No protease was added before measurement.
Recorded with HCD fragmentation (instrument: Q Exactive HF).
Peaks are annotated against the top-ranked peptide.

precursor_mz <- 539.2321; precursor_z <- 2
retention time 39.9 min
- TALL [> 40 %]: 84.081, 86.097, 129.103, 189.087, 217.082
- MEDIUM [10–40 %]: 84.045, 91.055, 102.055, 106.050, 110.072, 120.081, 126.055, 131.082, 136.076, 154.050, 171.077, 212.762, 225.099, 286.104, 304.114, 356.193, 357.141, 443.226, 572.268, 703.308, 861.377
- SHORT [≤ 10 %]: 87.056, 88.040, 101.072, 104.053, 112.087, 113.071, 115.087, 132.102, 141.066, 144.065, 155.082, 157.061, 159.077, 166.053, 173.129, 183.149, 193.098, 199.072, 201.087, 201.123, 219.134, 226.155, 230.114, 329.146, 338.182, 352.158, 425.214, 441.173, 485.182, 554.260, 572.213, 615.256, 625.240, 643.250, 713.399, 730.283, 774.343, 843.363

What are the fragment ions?
132.102 -> y1, 219.134 -> y2, 356.193 -> y3, 443.226 -> y4, 572.268 -> y5, 703.308 -> y6, 352.158 -> y6^2, 774.343 -> y7, 861.377 -> y8, 217.082 -> b2, 304.114 -> b3, 201.123 -> y2-H2O, 338.182 -> y3-H2O, 425.214 -> y4-H2O, 554.260 -> y5-H2O, 843.363 -> y8-H2O, 199.072 -> b2-H2O, 286.104 -> b3-H2O, 357.141 -> b4-H2O, 189.087 -> a2, 131.082 -> internal SA-CO, 141.066 -> internal SA-H2O, 159.077 -> internal SA, 225.099 -> internal SH, 441.173 -> internal ESHS, 485.182 -> internal MESH, 84.045 -> Imm-E-H2O, 86.097 -> Imm-L/I, 102.055 -> Imm-E, 104.053 -> Imm-M, 110.072 -> Imm-H

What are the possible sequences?
SESAMESHSL
Posterior probability: 99%

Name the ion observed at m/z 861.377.
The signal at m/z 861.377 corresponds to y8, namely the last 8 residues (SAMESHSL), charge 1+.